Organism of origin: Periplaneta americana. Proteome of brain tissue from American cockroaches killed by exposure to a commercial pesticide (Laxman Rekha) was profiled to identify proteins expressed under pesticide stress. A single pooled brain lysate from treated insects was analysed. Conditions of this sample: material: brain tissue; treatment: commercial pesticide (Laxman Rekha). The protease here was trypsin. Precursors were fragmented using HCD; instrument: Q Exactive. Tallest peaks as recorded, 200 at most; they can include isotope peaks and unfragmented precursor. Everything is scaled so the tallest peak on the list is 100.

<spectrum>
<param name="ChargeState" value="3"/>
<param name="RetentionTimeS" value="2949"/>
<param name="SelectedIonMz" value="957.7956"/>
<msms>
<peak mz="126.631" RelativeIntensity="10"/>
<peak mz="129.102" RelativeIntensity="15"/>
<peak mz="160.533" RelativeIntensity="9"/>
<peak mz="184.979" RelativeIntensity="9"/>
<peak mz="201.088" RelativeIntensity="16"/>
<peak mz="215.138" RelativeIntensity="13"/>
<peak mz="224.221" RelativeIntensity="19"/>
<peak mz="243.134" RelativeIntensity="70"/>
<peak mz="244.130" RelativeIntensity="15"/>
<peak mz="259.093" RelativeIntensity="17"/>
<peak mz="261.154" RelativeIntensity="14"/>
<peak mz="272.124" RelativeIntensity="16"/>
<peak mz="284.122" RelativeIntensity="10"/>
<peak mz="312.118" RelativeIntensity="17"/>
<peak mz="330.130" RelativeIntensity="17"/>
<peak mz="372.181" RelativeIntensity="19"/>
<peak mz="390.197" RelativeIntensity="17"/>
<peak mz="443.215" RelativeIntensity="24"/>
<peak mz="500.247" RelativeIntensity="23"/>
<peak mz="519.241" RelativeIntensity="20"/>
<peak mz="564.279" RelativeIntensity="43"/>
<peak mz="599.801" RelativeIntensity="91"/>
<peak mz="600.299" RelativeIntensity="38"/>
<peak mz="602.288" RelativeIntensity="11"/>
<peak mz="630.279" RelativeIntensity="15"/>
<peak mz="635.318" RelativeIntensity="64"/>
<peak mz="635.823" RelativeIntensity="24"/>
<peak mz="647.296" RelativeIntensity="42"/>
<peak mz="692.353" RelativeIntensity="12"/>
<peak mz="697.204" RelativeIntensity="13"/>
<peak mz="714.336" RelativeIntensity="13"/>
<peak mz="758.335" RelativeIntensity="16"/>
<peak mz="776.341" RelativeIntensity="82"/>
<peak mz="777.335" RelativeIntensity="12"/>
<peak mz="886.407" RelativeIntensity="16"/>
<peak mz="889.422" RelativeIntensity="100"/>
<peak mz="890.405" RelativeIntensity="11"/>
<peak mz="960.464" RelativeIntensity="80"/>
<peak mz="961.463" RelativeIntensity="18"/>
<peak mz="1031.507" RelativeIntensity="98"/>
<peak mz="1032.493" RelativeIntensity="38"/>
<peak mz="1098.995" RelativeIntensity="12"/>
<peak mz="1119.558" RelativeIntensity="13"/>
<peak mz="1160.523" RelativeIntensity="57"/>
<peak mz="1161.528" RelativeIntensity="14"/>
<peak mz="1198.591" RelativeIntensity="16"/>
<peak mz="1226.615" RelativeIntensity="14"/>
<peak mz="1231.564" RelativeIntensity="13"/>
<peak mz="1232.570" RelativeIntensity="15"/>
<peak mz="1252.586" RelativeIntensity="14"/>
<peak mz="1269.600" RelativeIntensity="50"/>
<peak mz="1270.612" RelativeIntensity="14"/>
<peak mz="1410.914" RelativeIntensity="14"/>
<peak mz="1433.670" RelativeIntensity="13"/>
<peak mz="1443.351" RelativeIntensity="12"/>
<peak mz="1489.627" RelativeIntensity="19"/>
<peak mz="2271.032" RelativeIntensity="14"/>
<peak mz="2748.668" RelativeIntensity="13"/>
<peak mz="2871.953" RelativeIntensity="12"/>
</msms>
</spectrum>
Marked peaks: 261.15 (y2); 390.20 (y3); 519.24 (y4); 647.30 (y5); 776.34 (y6); 889.42 (y7); 960.46 (y8); 1031.51 (y9); 1160.52 (y10); 1231.56 (y11); 243.13 (b2); 886.41 (b7); 500.25 (b8^2+); 564.28 (b9^2+); 1198.59 (b10); 599.80 (b10^2+); 635.32 (b11^2+); 129.10 (y1-18); 244.13 (y2-17); 372.18 (y3-18); 630.28 (y5-17); 758.34 (y6-18); 1252.59 (b11-17); 1232.57 (b22-18^2+); 215.14 (a2); 201.09 (EA internal); 259.09 (EE internal); 272.12 (AEA internal); 312.12 (EEA-18 internal); 330.13 (EEA internal); 443.22 (ALEE internal); 600.30 (b10^2+ iso1); 635.82 (b11^2+ iso1); 961.46 (y8 iso1); 1161.53 (y10 iso1)
Likeliest peptide: LEVEK[Carbamyl]DELQAALEEAEAALEQEENK (0.85); else none of these (0.15)
Modifications: carbamylation on K5
Molecular formula: C120H195N31O50
Calculated monoisotopic mass: 2870.3669 Da
Precursor mass error: -0.7 ppm
Explained intensity: 76%
Protein match: Myosin heavy chain, muscle (ANN_16030, A0ABQ8SHU0)
Position in protein: 2217-2241
Precursor neutral mass: 2870.365 Da
Residues the ladder does not order: L1-E2, V3-E7, L12-E14, N24-K25